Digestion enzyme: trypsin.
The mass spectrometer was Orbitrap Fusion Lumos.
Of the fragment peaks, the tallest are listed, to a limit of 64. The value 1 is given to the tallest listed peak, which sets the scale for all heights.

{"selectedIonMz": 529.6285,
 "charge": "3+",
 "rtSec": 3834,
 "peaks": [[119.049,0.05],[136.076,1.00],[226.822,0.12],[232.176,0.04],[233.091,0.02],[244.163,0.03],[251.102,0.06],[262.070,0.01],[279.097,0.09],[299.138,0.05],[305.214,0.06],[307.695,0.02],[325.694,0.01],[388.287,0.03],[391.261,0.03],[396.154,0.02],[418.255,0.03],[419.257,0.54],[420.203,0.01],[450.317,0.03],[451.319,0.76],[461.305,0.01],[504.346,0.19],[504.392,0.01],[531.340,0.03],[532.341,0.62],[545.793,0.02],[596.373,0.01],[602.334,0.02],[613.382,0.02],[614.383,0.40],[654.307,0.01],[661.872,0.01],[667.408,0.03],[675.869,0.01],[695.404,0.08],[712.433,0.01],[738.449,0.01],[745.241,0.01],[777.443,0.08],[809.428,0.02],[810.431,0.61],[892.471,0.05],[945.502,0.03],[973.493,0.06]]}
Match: (tmtpro)-NIYDYYK(tmtpro) 0.99
Modifications: a TMTpro tag on the N-terminus and a TMTpro tag on K7; Elemental formula: C63[13C]14H113N11[15N]4O20; Theoretical neutral mass: 1585.8637 Da; Precursor mass error: -0.0 ppm; Share of listed intensity explained: 88%; Backbone bonds with an ion: 6 of 6; Neutral mass: 1585.864 Da
Identified fragments: 136.076: Y immonium; 251.102: int(YD-CO); 279.097: int(YD); 305.214: whole tag; 307.695: y2^2+; 391.261: a1; 419.257: b1; 451.319: y1; 504.346: a2; 532.341: b2; 596.373: y2-H2O; 614.383: y2; 667.408: a3; 695.404: b3; 777.443: y3; 810.431: b4; 892.471: y4; 945.502: a5; 973.493: b5